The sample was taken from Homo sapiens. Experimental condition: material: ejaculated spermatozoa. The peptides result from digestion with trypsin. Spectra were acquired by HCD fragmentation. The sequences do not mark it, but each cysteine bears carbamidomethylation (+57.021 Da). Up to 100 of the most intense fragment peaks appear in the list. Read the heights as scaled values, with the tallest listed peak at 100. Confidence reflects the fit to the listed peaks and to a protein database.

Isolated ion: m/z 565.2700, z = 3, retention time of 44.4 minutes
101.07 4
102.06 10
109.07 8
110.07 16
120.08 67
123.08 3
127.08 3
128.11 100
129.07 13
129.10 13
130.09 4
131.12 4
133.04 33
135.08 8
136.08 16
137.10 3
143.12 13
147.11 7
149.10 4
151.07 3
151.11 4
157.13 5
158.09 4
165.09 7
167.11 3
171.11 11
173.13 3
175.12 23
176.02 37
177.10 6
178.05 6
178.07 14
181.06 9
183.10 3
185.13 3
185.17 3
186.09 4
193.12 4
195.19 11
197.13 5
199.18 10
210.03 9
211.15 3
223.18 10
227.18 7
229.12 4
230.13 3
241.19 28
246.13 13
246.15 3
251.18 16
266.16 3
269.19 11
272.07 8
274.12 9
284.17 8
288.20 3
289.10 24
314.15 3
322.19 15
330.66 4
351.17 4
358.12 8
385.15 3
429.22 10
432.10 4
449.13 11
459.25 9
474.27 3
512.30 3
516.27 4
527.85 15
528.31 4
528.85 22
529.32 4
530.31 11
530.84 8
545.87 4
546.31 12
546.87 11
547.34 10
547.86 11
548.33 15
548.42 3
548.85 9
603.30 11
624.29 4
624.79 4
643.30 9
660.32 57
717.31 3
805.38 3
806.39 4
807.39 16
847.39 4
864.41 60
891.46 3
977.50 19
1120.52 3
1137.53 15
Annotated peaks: y1 +R (175.12), y2 +F (322.19), y3 +H (459.25), y3++ (230.13), y4 +G (516.27), y5 +S (603.30), y6 +G (660.32), y6++ (330.66), y7 +F (807.39), y8 +G (864.41), y9 +L (977.50), y10 +C (1137.53), b2 +[Acetyl]-LL (269.19), b3 +C (429.22), b5 +QC (717.31), y1-NH3 (158.09), y6-NH3 (643.30), y8-NH3 (847.39), y11-H2O++ (624.29), b2-H2O (251.18), a1 (128.11), a2 (241.19), internal LG-CO (143.12), internal LG (171.11), internal LC-CO (246.13), internal LC (274.12), internal CQ (289.10), internal CQC (449.13), imm. Q (101.07), imm. H (110.07), imm. F (120.08), imm. C(cam) (133.04), y11-H2O++ M+1 (624.79)
Best match: [Acetyl]-LLCQCLGFGSGHFR (confidence 0.99)
Chemical formula: C74H112N22O20S2
Explained intensity: 57%
Bonds covered: 12 of 13
Source protein: Fibronectin (FN1, P02751)
Organism: Homo sapiens
Neutral mass: 1692.788 Da